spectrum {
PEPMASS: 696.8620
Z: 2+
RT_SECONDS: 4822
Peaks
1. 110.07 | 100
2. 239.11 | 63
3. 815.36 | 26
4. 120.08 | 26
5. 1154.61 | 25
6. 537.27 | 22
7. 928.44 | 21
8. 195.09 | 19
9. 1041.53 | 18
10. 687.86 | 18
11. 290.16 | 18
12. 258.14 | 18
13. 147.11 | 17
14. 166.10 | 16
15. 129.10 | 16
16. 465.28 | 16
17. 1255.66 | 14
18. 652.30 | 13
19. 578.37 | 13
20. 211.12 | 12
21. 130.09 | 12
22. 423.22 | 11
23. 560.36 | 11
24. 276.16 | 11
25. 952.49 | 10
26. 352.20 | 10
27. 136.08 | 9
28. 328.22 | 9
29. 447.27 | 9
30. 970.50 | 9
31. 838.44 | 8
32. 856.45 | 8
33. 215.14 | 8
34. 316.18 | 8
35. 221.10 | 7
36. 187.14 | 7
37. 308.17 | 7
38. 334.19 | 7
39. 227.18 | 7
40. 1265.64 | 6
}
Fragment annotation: 147.11 is y1+; 276.16 is y2+; 423.22 is y3+; 537.27 is y4+; 815.36 is y6+; 928.44 is y7+; 1041.53 is y8+; 1154.61 is y9+; 1255.66 is y10+; 239.11 is b2+; 352.20 is b3+; 465.28 is b4+; 578.37 is b5+; 856.45 is b7+; 970.50 is b8+; 129.10 is y1-H2O+; 130.09 is y1-NH3+; 258.14 is y2-H2O+; 221.10 is b2-H2O+; 334.19 is b3-H2O+; 447.27 is b4-H2O+; 560.36 is b5-H2O+; 838.44 is b7-H2O+; 952.49 is b8-H2O+; 211.12 is a2+; 687.86 is p-H2O++; 187.14 is internal TL-CO; 215.14 is internal TL; 227.18 is internal LL; 328.22 is internal TLL; 110.07 is immonium H; 120.08 is immonium F; 136.08 is immonium Y
Putative peptide: HTLLIYDNFEK
ID confidence: 99%
Lower-ranked matches: n/a
Modifications: none; Monoisotopic mass: 1391.7085 Da; Mass error: +0.7 ppm; Intensity explained: 87%; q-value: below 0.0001; Protein: Aconitate hydratase B (acnB, A0AAI8QH17); Neutral mass: 1391.709 Da; Residues whose order the peaks leave open: Y6-D7

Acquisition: Sample origin: Helicobacter cinaedi CCUG 18818 = ATCC BAA-847. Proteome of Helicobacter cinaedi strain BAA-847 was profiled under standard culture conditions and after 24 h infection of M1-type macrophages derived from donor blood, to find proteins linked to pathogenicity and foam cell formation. Sample details: strain: ATCC BAA-847. Enzymatic digestion was performed using trypsin. What were the spectra measured on? Q Exactive HF.